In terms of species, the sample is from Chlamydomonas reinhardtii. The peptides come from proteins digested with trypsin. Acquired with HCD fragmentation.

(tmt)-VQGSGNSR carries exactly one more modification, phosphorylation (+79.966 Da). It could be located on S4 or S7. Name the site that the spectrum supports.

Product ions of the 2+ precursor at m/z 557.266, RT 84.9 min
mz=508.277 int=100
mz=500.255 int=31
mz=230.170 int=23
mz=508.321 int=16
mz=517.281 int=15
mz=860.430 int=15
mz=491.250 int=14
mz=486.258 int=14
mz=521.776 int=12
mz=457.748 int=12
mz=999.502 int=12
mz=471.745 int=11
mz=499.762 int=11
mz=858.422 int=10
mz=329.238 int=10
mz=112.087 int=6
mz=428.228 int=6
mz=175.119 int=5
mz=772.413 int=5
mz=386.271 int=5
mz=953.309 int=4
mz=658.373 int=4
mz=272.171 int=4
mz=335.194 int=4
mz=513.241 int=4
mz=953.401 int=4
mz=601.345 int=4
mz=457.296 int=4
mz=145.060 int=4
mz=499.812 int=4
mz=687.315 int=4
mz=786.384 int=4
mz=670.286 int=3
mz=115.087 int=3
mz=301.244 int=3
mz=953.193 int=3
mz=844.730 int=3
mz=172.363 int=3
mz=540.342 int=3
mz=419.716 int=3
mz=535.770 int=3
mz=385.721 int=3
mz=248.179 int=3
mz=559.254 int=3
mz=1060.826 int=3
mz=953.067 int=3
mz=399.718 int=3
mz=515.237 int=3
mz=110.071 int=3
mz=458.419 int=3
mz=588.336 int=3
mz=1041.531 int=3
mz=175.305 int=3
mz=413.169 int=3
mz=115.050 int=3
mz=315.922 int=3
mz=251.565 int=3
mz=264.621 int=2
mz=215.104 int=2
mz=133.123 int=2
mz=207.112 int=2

The peptide is (tmt)-VQGSGNS(ph)R, with the modification on S7. Modification at S7 explains b4 at 601.345, b5 at 658.373 and b6 at 772.413; modification at S4 does not.

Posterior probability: 99%
Peak assignments: {"508.277": "p-H3PO4++", "230.170": "cleaved tag", "329.238": "b1", "112.087": "Imm-R-NH3", "175.119": "y1", "772.413": "b6", "658.373": "b5", "601.345": "b4", "457.296": "b2", "687.315": "y7-H3PO4", "301.244": "a1", "559.254": "y6-H3PO4"}